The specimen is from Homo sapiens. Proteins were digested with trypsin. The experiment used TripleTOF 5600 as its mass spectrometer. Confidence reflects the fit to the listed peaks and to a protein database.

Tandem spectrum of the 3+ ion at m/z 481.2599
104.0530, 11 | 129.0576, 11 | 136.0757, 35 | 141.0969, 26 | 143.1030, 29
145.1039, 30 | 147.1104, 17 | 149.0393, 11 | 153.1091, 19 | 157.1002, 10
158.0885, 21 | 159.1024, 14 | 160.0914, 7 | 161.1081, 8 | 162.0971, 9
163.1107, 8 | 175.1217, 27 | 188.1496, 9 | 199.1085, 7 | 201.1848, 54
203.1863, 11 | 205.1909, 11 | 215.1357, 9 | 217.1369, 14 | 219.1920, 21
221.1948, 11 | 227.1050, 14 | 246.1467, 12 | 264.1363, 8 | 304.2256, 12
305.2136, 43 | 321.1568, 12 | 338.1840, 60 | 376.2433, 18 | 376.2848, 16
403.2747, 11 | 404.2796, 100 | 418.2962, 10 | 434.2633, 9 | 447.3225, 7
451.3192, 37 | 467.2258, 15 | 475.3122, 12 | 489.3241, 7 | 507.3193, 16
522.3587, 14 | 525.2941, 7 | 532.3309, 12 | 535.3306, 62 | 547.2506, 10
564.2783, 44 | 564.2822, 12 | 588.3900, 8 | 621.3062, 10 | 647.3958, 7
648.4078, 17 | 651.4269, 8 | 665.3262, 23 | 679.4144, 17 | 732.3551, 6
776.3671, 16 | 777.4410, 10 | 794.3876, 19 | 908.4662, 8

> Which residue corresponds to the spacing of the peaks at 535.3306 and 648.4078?
Spacing 113.0772 -> leucine or isoleucine (L/I), residue mass 113.0841.

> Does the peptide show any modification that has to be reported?
Yes, specifically an iTRAQ 8-plex tag on the N-terminus.

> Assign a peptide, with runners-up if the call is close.
(+304.21)-VMLETPEYR
Estimated confidence: confident
Not ruled out: none

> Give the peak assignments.
175.1217 y1 +R | 338.1840 y2 +Y | 467.2258 y3 +E | 564.2783 y4 +P | 665.3262 y5 +T | 404.2796 b1 +(+304.21)-V | 535.3306 b2 +M | 648.4078 b3 +L | 777.4410 b4 +E | 321.1568 y2-NH3 | 547.2506 y4-NH3 | 776.3671 y6-H2O | 376.2848 a1 | 507.3193 a2 | 199.1085 internal TP | 227.1050 internal PE | 104.0530 Imm-M | 136.0757 Imm-Y | 305.2136 intact tag

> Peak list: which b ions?
b1, b2, b3 and b4.

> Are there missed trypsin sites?
It has none.

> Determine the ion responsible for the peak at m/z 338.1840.
m/z: 338.1840 | Ion: y2 | Description: the last 2 residues (YR), charge 1+

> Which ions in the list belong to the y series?
y1, y2, y3, y4 and y5.